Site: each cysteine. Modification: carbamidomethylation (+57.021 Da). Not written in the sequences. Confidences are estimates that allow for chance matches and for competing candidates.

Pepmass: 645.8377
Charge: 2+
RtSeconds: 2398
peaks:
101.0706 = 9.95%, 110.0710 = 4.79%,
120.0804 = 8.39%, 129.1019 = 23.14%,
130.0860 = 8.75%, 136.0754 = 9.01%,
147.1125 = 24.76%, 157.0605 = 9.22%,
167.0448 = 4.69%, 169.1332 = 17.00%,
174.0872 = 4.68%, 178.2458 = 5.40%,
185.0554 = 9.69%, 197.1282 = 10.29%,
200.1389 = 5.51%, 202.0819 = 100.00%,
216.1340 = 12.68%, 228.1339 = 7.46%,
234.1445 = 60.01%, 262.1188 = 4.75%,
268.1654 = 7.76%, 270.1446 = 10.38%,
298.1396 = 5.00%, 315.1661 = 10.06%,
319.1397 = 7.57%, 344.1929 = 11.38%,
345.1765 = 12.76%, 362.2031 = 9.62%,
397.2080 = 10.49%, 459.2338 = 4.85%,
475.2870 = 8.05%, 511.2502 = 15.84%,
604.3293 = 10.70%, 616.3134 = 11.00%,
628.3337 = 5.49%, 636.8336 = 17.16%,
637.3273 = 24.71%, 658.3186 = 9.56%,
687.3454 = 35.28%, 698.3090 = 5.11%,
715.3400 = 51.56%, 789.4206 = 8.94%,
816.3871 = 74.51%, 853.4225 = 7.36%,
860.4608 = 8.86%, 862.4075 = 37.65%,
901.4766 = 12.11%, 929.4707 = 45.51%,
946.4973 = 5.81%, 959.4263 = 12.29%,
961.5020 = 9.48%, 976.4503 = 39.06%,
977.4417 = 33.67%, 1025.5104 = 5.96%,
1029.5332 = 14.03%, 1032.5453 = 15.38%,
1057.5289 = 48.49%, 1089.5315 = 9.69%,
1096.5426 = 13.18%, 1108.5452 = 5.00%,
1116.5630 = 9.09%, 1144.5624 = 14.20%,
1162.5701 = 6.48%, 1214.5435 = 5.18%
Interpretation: [Delta:H(2)C(2)]-RFELDELQSK
Reliability: 0.80
Measured neutral mass: 1289.661 Da
Peak identities: {"101.0706": "imm Q", "120.0804": "imm F", "129.1019": "y1-H2O", "130.0860": "y1-NH3", "147.1125": "y1", "216.1340": "y2-H2O", "234.1445": "y2", "344.1929": "y3-H2O", "345.1765": "y3-NH3", "362.2031": "y3", "459.2338": "b3", "475.2870": "y4", "604.3293": "y5", "636.8336": "parent-H2O 2+", "637.3273": "parent-NH3 2+", "687.3454": "b5", "816.3871": "b6", "901.4766": "a7", "929.4707": "b7", "1029.5332": "a8", "1057.5289": "b8", "1108.5452": "y9", "1116.5630": "a9", "1144.5624": "b9"}

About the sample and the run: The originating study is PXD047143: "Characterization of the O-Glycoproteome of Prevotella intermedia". The sample was obtained from Prevotella intermedia ATCC 25611 = DSM 20706. Sample conditions: strain: ATCC 25611. Protease used: trypsin. The experiment used Orbitrap Fusion Lumos as its mass spectrometer.